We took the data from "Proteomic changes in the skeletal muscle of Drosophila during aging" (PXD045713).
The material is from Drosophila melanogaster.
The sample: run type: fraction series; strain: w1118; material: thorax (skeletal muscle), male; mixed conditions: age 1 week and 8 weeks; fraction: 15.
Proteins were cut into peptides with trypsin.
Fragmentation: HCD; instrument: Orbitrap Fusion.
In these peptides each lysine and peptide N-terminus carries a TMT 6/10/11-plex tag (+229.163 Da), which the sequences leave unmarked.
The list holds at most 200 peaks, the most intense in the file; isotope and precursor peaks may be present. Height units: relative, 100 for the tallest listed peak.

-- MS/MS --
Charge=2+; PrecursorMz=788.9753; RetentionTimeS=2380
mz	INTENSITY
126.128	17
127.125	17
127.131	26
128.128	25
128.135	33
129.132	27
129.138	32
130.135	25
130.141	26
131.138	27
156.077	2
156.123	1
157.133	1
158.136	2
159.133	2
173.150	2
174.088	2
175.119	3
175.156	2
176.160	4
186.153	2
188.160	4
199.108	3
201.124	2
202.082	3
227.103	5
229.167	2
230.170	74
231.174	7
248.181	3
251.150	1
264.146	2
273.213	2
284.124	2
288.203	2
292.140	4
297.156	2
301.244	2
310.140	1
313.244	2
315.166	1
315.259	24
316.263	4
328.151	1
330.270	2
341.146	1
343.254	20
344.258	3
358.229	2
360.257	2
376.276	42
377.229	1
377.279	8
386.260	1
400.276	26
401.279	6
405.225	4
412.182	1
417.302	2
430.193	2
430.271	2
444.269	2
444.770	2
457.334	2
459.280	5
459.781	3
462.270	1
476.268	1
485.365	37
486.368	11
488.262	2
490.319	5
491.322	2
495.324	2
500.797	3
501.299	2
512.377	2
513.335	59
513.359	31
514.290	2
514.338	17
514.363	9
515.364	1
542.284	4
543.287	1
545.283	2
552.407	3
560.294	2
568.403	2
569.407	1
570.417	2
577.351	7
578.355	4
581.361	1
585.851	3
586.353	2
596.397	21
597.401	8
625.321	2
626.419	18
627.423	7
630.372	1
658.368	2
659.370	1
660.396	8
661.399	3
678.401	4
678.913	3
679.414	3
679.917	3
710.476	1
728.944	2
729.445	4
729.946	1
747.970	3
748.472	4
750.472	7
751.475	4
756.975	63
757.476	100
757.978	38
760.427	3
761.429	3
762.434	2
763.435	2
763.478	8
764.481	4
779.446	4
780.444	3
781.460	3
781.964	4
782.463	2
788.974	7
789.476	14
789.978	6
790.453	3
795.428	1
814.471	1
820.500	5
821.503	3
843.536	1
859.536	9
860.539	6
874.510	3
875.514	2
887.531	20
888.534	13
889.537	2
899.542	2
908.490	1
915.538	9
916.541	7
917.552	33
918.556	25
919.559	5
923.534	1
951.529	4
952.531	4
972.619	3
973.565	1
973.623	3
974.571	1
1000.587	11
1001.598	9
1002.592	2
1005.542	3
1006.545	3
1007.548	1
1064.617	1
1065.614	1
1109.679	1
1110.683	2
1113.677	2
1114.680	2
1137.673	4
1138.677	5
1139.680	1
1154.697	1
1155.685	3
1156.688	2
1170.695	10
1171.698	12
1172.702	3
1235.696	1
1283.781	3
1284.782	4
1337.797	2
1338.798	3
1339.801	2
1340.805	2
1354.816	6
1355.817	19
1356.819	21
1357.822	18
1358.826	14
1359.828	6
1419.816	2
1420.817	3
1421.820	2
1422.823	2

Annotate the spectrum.
y1 376.276, y2 513.335, y3 626.419, y4 763.478, y5 820.500, y6 917.552, y6^2 459.280, b1 343.254, b2 400.276, b3 513.359, b4 660.396, b6 814.471, b7 951.529, b7^2 476.268, b8 1064.617, y2-H2O 495.324, y7-CH4SO 1000.587, y8-CH4SO 1113.677, y9-CH4SO 1170.695, b4-CH4SO 596.397, b6-CH4SO 750.472, b7-CH4SO 887.531, b9-CH4SO 1137.673, a1 315.259, a3 485.365, a7 923.534, precursor-CH4SO^2 756.975, precursor^2 788.974, internal PGH 292.140, internal PGHI 405.225, internal PGHIH 542.284, intact tag 230.170, reporter 126.128, reporter 127.125, reporter 127.131, reporter 128.128, reporter 128.135, reporter 129.132, reporter 129.138, reporter 130.135, reporter 130.141, reporter 131.138, intact tag M+1 231.174, a1 M+1 316.263, b1 M+1 344.258, y1 M+1 377.279, b2 M+1 401.279, y6^2 M+1 459.781, a3 M+1 486.368, y2 M+1 514.338, b3 M+1 514.363, b3 M+2 515.364, internal PGHIH M+1 543.287, b4-CH4SO M+1 597.401, y3 M+1 627.423, b4 M+1 661.399, b6-CH4SO M+1 751.475, precursor-CH4SO^2 M+1 757.476, precursor-CH4SO^2 M+2 757.978, y4 M+1 764.481, y5 M+1 821.503, b7-CH4SO M+1 888.534, b7-CH4SO M+2 889.537, y6 M+1 918.556, y6 M+2 919.559, b7 M+1 952.531, y7-CH4SO M+1 1001.598, b8 M+1 1065.614, y8-CH4SO M+1 1114.680, b9-CH4SO M+1 1138.677, b9-CH4SO M+2 1139.680, y9-CH4SO M+1 1171.698, y9-CH4SO M+2 1172.702

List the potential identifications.
IGIM[+15.9949]PGHIHK
Confidence: almost certain, 99%